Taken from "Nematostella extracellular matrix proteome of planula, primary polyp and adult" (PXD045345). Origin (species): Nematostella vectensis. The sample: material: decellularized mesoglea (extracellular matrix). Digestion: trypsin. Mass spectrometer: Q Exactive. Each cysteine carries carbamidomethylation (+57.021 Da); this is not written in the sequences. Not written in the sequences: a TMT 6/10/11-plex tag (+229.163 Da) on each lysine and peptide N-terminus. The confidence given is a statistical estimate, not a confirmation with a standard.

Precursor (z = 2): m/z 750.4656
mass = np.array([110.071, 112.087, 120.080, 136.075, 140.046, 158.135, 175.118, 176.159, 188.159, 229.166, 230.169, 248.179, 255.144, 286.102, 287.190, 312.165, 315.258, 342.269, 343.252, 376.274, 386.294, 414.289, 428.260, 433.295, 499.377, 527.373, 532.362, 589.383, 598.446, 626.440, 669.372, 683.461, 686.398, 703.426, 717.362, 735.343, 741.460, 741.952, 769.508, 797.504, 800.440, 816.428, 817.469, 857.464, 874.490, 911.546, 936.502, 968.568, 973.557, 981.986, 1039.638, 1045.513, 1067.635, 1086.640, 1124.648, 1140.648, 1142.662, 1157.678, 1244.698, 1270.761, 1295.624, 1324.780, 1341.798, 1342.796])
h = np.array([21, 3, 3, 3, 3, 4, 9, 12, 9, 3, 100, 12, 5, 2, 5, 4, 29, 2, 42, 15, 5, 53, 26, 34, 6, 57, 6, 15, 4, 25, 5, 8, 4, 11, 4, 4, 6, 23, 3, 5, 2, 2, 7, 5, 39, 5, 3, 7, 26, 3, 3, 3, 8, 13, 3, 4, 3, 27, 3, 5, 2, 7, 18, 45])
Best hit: IALVGNNGVGK (prob. 99%)
PTMs: only the fixed ones
Calculated monoisotopic mass: 1498.9237 Da
Precursor mass error: -4.7 ppm
Explained intensity: 72%
Bond coverage: 10 of 10
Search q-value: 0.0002
Organism: Nematostella vectensis
Neutral mass: 1498.917 Da
Residues the ladder does not order: none
Fragment matches: 376.274 = y1; 433.295 = y2; 532.362 = y3; 589.383 = y4; 703.426 = y5; 817.469 = y6; 874.490 = y7; 973.557 = y8; 1086.640 = y9; 1157.678 = y10; 343.252 = b1; 414.289 = b2; 527.373 = b3; 626.440 = b4; 683.461 = b5; 797.504 = b6; 911.546 = b7; 968.568 = b8; 1067.635 = b9; 1124.648 = b10; 686.398 = y5-NH3; 800.440 = y6-NH3; 857.464 = y7-NH3; 1140.648 = y10-NH3; 315.258 = a1; 386.294 = a2; 499.377 = a3; 598.446 = a4; 769.508 = a6; 1039.638 = a9; 741.460 = precursor-H2O 2+; 741.952 = precursor-NH3 2+; 230.169 = cleaved tag